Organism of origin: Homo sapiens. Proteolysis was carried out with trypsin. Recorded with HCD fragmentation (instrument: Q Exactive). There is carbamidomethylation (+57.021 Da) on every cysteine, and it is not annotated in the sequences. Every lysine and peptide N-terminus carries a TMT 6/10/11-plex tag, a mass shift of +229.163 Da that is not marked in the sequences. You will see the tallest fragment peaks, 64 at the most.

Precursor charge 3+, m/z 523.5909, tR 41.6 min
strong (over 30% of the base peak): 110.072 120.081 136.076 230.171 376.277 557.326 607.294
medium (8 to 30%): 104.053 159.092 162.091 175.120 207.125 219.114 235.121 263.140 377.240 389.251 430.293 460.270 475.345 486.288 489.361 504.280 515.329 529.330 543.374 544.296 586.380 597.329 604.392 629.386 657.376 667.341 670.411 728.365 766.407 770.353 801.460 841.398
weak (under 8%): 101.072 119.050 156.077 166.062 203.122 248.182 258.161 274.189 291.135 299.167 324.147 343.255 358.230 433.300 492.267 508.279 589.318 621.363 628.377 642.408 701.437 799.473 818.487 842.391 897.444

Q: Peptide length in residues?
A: It contains 10 residues.

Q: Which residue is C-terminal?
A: R = arginine.

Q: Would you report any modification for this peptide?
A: None to report.

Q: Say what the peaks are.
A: 104.05 M immonium, 110.07 H immonium, 120.08 F immonium, 136.08 Y immonium, 159.09 W immonium, 175.12 y1, 230.17 cleaved tag, 274.19 y2, 299.17 y4²⁺, 377.24 b1, 460.27 y3, 492.27 b2, 597.33 y4, 607.29 b3, 728.37 y5, 770.35 b4, 841.40 b5

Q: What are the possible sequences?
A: FDDYAMHWVR (0.99)

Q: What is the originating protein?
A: Immunoglobulin heavy variable 3-43D (IGHV3-43D, P0DP04), residues 48 to 57; the same sequence is also encoded elsewhere (other genes: 1).

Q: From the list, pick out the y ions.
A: y1, y2, y3, y4 and y5.